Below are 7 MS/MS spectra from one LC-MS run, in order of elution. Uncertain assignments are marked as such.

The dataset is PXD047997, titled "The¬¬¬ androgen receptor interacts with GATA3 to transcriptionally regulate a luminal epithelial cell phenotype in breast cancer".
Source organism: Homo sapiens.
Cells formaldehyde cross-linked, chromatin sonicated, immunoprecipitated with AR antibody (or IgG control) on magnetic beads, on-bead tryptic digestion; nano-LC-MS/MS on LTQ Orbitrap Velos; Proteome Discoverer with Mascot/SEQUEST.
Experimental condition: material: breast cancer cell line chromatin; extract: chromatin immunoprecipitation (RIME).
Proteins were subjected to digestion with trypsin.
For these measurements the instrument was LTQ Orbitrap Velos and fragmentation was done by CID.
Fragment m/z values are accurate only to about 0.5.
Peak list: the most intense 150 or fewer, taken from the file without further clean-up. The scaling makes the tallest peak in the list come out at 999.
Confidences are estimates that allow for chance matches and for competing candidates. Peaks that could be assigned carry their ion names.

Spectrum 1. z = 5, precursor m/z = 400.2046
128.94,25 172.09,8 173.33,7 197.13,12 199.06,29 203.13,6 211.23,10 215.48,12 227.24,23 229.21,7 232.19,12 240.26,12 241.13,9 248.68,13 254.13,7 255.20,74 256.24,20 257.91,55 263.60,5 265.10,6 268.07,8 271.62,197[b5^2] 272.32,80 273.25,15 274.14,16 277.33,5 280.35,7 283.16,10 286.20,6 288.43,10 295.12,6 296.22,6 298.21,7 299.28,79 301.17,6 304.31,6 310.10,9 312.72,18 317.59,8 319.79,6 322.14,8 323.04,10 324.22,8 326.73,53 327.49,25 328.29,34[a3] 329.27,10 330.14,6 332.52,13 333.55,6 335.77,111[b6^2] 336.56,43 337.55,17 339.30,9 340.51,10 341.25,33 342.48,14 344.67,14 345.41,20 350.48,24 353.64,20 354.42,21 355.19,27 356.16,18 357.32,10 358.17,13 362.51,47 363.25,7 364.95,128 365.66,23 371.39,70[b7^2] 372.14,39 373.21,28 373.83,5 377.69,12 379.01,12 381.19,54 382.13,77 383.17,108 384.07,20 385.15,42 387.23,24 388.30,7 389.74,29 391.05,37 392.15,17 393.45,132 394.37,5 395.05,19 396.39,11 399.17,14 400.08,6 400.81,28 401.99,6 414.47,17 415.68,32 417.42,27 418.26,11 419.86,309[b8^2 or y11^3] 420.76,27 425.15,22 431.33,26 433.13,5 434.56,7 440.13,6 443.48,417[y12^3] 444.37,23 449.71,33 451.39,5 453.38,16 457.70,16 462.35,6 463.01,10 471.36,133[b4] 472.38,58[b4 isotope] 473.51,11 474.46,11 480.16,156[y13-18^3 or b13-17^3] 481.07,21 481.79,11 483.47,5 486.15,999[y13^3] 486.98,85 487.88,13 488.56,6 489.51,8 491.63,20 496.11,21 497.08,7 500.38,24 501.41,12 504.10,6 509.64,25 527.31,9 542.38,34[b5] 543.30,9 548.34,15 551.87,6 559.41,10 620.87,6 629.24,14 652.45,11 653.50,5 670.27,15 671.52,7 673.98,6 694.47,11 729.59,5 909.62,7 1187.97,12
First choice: KLNDAQAPKEEDN(deam)NKPGK
Reliability: 55%
Runners-up: KLNDAQAPKEEDNN(deam)KPGK [25%]

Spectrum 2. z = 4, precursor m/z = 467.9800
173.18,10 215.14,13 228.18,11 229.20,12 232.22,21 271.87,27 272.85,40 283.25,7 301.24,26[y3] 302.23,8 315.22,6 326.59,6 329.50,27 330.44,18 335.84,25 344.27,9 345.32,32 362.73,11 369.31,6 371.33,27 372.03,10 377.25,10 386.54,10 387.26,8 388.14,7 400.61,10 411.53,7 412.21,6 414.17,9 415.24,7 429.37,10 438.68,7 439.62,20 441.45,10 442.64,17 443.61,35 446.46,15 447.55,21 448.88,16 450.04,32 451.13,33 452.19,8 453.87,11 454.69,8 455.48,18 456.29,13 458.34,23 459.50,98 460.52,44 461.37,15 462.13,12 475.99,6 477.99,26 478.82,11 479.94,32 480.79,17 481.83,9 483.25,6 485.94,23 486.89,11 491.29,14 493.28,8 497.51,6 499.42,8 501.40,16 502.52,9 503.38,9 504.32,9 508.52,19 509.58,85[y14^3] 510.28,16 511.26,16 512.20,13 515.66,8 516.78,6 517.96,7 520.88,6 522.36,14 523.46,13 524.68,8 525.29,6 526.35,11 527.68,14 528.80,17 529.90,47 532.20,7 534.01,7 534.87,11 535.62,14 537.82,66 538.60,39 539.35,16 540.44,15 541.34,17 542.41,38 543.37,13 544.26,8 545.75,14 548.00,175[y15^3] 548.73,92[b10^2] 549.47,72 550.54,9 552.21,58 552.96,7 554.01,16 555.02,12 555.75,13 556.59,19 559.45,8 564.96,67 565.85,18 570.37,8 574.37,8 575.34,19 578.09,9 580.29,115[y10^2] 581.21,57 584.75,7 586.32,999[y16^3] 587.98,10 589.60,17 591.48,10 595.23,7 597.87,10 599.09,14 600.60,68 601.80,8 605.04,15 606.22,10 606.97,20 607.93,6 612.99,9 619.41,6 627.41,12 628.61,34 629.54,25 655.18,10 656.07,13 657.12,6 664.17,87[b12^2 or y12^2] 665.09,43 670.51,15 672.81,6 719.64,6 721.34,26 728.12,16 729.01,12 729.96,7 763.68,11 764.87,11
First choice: LNDAQAPKEEDN(deam)NKPGK
Reliability: 55%
Runners-up: LNDAQAPKEEDNN(deam)KPGK [25%]

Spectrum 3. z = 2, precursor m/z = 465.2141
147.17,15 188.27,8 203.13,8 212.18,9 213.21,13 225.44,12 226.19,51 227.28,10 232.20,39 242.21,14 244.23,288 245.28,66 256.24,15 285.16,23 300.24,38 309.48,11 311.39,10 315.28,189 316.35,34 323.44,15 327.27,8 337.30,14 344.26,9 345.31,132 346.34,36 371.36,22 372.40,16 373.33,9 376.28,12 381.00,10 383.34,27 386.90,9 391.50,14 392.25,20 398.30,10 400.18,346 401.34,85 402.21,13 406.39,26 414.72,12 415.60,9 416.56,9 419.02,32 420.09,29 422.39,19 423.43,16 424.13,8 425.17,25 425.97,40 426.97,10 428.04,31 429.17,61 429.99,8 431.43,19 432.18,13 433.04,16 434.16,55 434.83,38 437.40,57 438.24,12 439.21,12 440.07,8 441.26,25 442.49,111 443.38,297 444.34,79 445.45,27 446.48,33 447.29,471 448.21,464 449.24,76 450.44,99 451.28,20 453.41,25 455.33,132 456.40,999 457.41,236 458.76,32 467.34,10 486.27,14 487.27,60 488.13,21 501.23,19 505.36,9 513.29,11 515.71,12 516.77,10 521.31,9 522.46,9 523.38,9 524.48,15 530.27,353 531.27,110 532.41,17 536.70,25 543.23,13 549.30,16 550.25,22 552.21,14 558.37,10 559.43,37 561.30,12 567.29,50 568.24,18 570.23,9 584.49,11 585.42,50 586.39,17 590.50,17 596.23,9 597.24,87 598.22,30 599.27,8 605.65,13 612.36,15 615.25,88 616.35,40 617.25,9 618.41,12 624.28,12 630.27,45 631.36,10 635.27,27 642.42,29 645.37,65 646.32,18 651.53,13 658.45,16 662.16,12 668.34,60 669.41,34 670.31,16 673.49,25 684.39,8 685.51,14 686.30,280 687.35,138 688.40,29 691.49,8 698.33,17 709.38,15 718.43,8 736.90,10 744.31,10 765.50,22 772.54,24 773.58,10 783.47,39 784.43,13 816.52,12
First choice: no confident match

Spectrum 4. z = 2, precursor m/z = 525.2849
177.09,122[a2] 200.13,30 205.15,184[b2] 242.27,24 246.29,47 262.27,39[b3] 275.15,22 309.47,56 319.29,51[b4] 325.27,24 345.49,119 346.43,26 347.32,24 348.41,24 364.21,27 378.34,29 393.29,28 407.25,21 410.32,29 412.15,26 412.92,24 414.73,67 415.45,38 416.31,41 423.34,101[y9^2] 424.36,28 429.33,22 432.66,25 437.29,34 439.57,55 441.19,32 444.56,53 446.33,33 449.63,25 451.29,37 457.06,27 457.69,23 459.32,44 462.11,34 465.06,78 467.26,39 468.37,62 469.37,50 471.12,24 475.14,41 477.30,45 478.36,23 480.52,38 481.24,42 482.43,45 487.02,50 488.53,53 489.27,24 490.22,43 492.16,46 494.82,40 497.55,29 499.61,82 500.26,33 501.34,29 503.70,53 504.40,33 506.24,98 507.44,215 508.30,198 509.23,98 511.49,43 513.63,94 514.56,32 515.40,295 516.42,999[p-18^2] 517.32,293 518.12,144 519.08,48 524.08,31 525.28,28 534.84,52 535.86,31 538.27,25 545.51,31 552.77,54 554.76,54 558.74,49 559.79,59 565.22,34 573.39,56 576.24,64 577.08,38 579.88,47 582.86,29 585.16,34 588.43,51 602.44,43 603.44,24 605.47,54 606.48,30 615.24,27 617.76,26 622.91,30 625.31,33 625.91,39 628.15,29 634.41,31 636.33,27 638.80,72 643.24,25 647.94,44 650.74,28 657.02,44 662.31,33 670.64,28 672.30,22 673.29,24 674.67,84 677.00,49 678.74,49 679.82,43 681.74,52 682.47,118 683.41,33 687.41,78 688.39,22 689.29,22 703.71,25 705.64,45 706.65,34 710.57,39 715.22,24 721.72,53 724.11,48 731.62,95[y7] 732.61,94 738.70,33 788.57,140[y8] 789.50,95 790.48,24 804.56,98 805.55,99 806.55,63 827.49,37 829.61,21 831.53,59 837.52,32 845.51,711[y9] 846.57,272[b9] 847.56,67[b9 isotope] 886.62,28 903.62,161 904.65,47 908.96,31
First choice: FGGGTEVVVKG
Reliability: 90%
Runners-up: -
Calculated monoisotopic mass: 1048.5553 Da

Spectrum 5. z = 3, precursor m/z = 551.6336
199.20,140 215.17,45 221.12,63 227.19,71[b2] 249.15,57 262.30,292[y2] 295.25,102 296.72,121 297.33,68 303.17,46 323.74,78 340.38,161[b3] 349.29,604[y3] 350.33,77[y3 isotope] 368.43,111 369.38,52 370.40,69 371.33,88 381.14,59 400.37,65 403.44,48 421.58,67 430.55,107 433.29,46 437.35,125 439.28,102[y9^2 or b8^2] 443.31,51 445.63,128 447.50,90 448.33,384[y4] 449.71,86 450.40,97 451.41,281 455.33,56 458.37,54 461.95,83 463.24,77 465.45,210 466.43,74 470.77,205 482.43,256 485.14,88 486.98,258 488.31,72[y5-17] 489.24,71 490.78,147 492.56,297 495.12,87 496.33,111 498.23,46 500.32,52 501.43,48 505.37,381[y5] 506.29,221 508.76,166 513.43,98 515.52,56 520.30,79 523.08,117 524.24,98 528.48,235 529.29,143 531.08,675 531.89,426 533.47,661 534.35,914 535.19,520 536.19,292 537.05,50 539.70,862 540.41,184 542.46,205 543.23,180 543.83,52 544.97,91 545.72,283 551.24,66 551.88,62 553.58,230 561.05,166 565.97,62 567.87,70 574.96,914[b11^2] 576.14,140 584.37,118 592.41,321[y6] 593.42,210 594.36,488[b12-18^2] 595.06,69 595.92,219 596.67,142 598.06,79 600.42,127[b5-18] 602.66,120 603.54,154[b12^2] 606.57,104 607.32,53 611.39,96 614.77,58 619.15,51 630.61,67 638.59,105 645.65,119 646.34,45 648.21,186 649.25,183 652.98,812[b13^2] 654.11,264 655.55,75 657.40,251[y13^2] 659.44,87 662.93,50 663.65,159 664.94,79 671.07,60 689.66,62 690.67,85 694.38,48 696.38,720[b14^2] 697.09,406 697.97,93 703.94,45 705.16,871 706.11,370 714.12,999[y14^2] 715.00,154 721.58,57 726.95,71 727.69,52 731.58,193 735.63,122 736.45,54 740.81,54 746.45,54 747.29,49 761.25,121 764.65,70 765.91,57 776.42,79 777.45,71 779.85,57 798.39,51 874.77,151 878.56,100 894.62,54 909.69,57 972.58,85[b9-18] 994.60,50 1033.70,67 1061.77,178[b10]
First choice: LLIYS(fo)ASTLASGVSSR
Reliability: 55%
Runners-up: LLIYSAS(fo)TLASGVSSR [15%]; LLIYSAST(fo)LASGVSSR [15%]

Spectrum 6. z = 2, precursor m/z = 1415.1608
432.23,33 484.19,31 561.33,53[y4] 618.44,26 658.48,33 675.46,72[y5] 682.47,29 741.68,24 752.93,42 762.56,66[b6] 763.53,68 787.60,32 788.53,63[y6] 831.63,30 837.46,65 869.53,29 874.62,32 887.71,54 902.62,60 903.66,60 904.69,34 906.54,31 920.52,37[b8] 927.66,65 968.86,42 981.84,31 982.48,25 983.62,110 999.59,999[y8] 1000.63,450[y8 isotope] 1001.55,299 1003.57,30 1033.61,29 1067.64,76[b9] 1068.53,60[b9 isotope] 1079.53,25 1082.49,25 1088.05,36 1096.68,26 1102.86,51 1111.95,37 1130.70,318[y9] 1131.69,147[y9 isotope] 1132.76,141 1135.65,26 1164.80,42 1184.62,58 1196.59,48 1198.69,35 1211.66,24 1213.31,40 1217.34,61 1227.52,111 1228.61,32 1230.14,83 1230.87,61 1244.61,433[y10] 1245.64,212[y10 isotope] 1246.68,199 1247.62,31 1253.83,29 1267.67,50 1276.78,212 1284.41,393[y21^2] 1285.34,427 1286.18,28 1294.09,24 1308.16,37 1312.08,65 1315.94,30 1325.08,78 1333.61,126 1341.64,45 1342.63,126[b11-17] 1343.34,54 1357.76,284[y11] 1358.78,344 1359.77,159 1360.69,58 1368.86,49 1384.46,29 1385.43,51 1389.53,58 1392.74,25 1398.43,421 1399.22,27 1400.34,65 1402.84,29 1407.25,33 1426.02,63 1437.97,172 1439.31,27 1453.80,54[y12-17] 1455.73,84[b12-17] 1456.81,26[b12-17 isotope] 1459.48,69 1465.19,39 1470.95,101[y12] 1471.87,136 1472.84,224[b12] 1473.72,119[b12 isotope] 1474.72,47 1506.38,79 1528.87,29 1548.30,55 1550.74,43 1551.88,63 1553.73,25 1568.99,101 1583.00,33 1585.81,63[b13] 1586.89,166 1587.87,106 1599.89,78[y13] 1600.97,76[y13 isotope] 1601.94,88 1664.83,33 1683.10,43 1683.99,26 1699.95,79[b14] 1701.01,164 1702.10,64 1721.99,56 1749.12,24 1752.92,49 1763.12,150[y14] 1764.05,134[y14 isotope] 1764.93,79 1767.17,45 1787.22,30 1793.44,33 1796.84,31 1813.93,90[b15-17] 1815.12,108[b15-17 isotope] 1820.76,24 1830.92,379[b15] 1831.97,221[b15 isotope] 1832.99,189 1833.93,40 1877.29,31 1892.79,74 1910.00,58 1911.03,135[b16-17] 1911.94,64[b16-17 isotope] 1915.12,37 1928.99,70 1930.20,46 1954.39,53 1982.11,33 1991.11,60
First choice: FN(deam)KDQQSAFYEILNMPNLNEEQR
Reliability: 40%
Runners-up: FNKDQQ(deam)SAFYEILNMPNLNEEQR [30%]; FNKDQ(deam)QSAFYEILNMPNLNEEQR [30%]
Source protein: Immunoglobulin G-binding protein A (spa, P38507)

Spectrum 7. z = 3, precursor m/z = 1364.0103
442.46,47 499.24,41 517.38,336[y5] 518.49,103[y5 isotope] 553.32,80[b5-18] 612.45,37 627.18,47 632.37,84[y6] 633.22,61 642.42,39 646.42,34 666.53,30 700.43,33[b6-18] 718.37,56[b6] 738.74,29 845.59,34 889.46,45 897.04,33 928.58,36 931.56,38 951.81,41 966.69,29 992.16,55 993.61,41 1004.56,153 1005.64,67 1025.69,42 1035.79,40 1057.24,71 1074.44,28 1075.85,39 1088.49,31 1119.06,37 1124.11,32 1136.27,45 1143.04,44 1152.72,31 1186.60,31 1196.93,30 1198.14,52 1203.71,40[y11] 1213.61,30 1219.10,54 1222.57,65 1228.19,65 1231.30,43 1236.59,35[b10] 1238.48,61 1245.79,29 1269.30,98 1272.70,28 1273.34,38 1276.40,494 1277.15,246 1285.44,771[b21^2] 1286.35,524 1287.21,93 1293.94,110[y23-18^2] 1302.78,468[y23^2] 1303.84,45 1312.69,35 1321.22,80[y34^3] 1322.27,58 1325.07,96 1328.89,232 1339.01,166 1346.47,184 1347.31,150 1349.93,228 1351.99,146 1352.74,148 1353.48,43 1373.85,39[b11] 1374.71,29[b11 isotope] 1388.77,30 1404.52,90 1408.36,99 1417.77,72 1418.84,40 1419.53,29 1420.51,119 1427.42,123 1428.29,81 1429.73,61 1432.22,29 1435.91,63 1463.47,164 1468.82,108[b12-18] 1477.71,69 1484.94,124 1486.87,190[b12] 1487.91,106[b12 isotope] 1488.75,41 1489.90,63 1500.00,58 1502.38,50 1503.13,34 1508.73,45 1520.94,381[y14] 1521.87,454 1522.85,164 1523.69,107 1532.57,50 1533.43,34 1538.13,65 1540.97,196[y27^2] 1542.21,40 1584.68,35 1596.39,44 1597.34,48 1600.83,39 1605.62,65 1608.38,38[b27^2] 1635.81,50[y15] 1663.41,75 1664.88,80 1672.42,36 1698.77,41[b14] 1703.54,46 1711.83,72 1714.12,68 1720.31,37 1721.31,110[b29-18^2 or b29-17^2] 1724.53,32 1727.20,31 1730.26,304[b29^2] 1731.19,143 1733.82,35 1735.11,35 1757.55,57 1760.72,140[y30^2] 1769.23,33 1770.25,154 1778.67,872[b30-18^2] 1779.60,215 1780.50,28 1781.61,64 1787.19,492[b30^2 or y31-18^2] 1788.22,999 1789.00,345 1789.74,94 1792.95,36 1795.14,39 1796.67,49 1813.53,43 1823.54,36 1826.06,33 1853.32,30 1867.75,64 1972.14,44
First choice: EQQNAFYEILHLPN(deam)LTEEQRN(deam)GFIQSLKDDPSVSK
Reliability: 45%
Runners-up: EQQNAFYEILHLPNLTEEQ(deam)RN(deam)GFIQSLKDDPSVSK [40%]